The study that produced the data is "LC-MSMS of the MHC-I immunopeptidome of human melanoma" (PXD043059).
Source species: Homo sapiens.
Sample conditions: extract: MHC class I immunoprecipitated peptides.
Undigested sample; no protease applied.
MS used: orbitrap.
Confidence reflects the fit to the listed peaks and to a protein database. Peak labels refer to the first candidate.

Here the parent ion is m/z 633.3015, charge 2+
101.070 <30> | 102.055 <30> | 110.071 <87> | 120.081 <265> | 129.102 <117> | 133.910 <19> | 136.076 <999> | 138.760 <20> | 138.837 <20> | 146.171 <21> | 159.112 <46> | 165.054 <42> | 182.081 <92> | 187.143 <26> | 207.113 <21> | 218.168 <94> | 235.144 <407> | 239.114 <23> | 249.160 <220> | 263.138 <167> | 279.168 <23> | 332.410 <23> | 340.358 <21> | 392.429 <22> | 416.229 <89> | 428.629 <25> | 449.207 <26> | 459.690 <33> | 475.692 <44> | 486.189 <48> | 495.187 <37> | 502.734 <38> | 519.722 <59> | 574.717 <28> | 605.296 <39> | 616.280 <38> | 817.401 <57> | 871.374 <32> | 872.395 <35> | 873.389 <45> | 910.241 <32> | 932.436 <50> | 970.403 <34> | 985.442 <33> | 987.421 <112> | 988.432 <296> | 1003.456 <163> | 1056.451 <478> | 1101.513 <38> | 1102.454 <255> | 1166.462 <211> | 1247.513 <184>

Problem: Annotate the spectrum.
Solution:
110.071 immonium H
120.081 immonium F
136.076 immonium Y
235.144 a2
239.114 int. HT
263.138 b2
279.168 y2
416.229 y3
449.207 b4
817.401 y6
932.436 y7
985.442 y8-H2O
987.421 b8
1003.456 y8

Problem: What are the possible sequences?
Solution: VYADYHTHFL (confidence 99%)

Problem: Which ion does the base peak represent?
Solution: The ion immonium Y accounts for m/z 136.076: the immonium ion of tyrosine.

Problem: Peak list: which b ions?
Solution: b2, b4 and b8.

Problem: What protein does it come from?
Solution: NPC intracellular cholesterol transporter 1 (NPC1, O15118), residues 505 to 514.